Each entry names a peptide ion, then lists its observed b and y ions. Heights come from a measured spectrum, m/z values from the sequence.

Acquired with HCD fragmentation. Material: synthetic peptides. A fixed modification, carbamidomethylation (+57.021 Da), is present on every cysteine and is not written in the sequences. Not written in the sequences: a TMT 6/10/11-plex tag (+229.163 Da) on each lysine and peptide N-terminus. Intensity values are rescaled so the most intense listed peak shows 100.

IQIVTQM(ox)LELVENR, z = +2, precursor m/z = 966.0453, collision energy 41
175.119 : 27 [y1],
289.162 : 43 [y2],
343.254 : 63 [b1],
418.204 : 6 [y3],
471.313 : 100 [b2],
517.273 : 6 [y4],
584.397 : 48 [b3],
630.357 : 23 [y5],
683.465 : 37 [b4],
759.400 : 5 [y6],
784.513 : 18 [b5],
872.484 : 10 [y7],
912.572 : 12 [b6],
1059.607 : 1 [b7]

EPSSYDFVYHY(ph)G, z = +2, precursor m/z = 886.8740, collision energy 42
319.069 : 6 [y2],
359.213 : 76 [b1],
456.128 : 25 [y3],
456.266 : 6 [b2],
543.298 : 18 [b3],
619.191 : 8 [y4],
630.330 : 28 [b4],
793.393 : 8 [b5],
908.420 : 100 [b6],
1055.488 : 35 [b7],
1154.557 : 12 [b8]

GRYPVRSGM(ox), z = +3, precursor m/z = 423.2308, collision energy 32
166.053 : 26 [y1],
222.150 : 100 [b2++],
223.075 : 7 [y2],
287.192 : 6 [b1],
303.682 : 20 [b3++],
331.668 : 9 [y6++],
401.742 : 33 [b5++],
443.293 : 5 [b2],
466.208 : 9 [y4],
479.793 : 6 [b6++],
551.820 : 60 [b8++],
565.276 : 11 [y5],
662.329 : 38 [y6],
802.477 : 5 [b5],
825.392 : 7 [y7]

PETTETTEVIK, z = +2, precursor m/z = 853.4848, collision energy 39
376.276 : 100 [y1],
456.266 : 51 [b2],
489.360 : 45 [y2],
557.313 : 23 [b3],
588.428 : 28 [y3],
658.361 : 22 [b4],
717.471 : 12 [y4],
787.404 : 28 [b5],
818.518 : 16 [y5],
888.451 : 16 [b6],
919.566 : 12 [y6],
989.499 : 10 [b7],
1048.609 : 7 [y7],
1118.542 : 38 [b8],
1149.656 : 8 [y8],
1217.610 : 24 [b9],
1250.704 : 7 [y9],
1330.694 : 8 [b10]

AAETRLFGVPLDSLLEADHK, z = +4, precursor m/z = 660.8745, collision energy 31
257.171 : 52 [y2++],
301.207 : 2 [b1],
314.684 : 19 [y3++],
350.203 : 32 [y4++],
372.244 : 1 [b2],
376.276 : 39 [y1],
379.722 : 8 [b5++],
414.724 : 20 [y5++],
471.266 : 19 [y6++],
489.607 : 3 [y11+++],
501.287 : 37 [b3],
509.798 : 3 [b7++],
513.335 : 50 [y2],
527.808 : 2 [y7++],
538.309 : 3 [b8++],
571.324 : 16 [y8++],
587.843 : 54 [b9++],
590.659 : 2 [y14+++],
628.362 : 39 [y3],
628.838 : 3 [y9++],
636.369 : 1 [b10++],
692.911 : 11 [b11++],
699.399 : 37 [y4],
714.070 : 59 [y17+++],
733.906 : 16 [y11++],
750.425 : 60 [b12++],
755.741 : 10 [b19+++],
793.941 : 85 [b13++],
811.951 : 4 [y13++],
828.441 : 54 [y5],
850.483 : 100 [b14++],
885.485 : 3 [y14++],
907.025 : 30 [b15++],
941.525 : 14 [y6],
942.027 : 3 [y15++],
971.546 : 33 [b16++],
1007.065 : 9 [b17++],
1064.578 : 40 [b18++],
1174.678 : 5 [b9],
1256.668 : 1 [y9]

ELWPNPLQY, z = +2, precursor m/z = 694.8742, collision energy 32
182.081 : 2 [y1],
310.140 : 9 [y2],
359.213 : 4 [b1],
472.297 : 15 [b2],
520.277 : 7 [y4],
658.376 : 62 [b3],
731.372 : 2 [y6],
755.429 : 3 [b4],
869.472 : 100 [b5],
966.525 : 3 [b6],
1079.609 : 18 [b7]

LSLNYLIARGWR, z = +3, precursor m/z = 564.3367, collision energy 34
175.119 : 57 [y1],
287.664 : 2 [y4++],
323.183 : 8 [y5++],
343.254 : 18 [b1],
361.198 : 4 [y2],
379.725 : 7 [y6++],
418.220 : 27 [y3],
430.286 : 17 [b2],
436.267 : 4 [y7++],
517.798 : 6 [y8++],
543.370 : 23 [b3],
574.321 : 4 [y4],
574.820 : 5 [y9++],
631.362 : 6 [y10++],
637.395 : 23 [b9++],
645.358 : 9 [y5],
657.413 : 100 [b4],
665.906 : 14 [b10++],
674.878 : 47 [y11++],
758.442 : 12 [y6],
758.945 : 43 [b11++],
820.477 : 60 [b5],
933.561 : 21 [b6],
1046.645 : 3 [b7]

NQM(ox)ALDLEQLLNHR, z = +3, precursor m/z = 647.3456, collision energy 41
175.119 : 55 [y1],
270.156 : 3 [y4++],
312.178 : 23 [y2],
326.698 : 2 [y5++],
344.213 : 23 [b1],
426.221 : 31 [y3],
455.249 : 3 [y7++],
472.272 : 100 [b2],
539.305 : 48 [y4],
619.307 : 56 [b3],
652.389 : 39 [y5],
661.365 : 1 [y11++],
690.344 : 62 [b4],
780.448 : 45 [y6],
803.428 : 10 [b5],
909.490 : 31 [y7],
918.455 : 50 [b6],
1022.574 : 14 [y8],
1031.539 : 5 [b7],
1137.601 : 17 [y9],
1160.582 : 4 [b8],
1250.685 : 2 [y10]

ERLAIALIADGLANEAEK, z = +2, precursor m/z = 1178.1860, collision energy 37
359.213 : 6 [b1],
376.276 : 100 [y1],
505.318 : 29 [y2],
515.314 : 17 [b2],
576.355 : 37 [y3],
628.398 : 4 [b3],
648.398 : 7 [b10++],
676.909 : 7 [b11++],
699.435 : 5 [b4],
705.398 : 13 [y4],
812.519 : 9 [b5],
819.441 : 18 [y5],
825.991 : 2 [b14++],
883.556 : 6 [b6],
890.478 : 15 [y6],
990.552 : 4 [b17++],
996.640 : 10 [b7],
999.083 : 3 [y17++],
1003.562 : 3 [y7],
1060.584 : 75 [y8],
1109.724 : 9 [b8],
1175.611 : 7 [y9],
1180.761 : 6 [b9],
1246.648 : 13 [y10],
1295.788 : 94 [b10],
1352.810 : 3 [b11],
1359.732 : 5 [y11],
1472.816 : 3 [y12],
1780.017 : 3 [b15]

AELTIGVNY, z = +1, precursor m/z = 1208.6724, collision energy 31
296.124 : 3 [y2],
301.207 : 11 [b1],
430.250 : 49 [b2],
543.334 : 49 [b3],
644.382 : 100 [b4],
757.466 : 45 [b5],
814.487 : 88 [b6],
913.556 : 41 [b7],
1027.599 : 20 [b8]

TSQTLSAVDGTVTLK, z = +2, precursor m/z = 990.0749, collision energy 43
331.218 : 52 [b1],
376.276 : 100 [y1],
418.250 : 47 [b2],
489.360 : 44 [y2],
546.308 : 72 [b3],
590.407 : 52 [y3],
647.356 : 84 [b4],
689.476 : 15 [y4],
760.440 : 44 [b5],
790.524 : 7 [y5],
918.509 : 38 [b7],
962.572 : 16 [y7],
1017.578 : 13 [b8],
1061.640 : 7 [y8],
1132.605 : 28 [b9],
1189.626 : 4 [b10],
1219.710 : 9 [y10],
1290.674 : 9 [b11]

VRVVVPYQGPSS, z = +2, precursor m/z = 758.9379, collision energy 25
193.082 : 4 [y2],
290.135 : 49 [y3],
329.239 : 4 [b1],
347.156 : 52 [y4],
440.303 : 6 [b6++],
475.215 : 20 [y5],
485.340 : 3 [b2],
521.834 : 6 [b7++],
584.408 : 3 [b3],
585.863 : 56 [b8++],
614.374 : 50 [b9++],
638.278 : 3 [y6],
662.901 : 9 [b10++],
683.477 : 13 [b4],
706.417 : 60 [b11++],
735.331 : 83 [y7],
782.545 : 100 [b5],
834.399 : 7 [y8],
879.598 : 2 [b6],
1042.661 : 19 [b7],
1170.720 : 35 [b8],
1188.637 : 3 [y11],
1227.741 : 22 [b9]

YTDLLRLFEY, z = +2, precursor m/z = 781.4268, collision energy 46
182.081 : 11 [y1],
311.124 : 1 [y2],
393.234 : 24 [b1],
458.192 : 1 [y3],
494.281 : 9 [b2],
496.292 : 8 [b6++],
609.308 : 100 [b3],
722.392 : 45 [b4],
727.377 : 4 [y5],
835.476 : 12 [b5],
840.461 : 2 [y6],
953.545 : 17 [y7],
1068.572 : 3 [y8],
1169.620 : 3 [y9]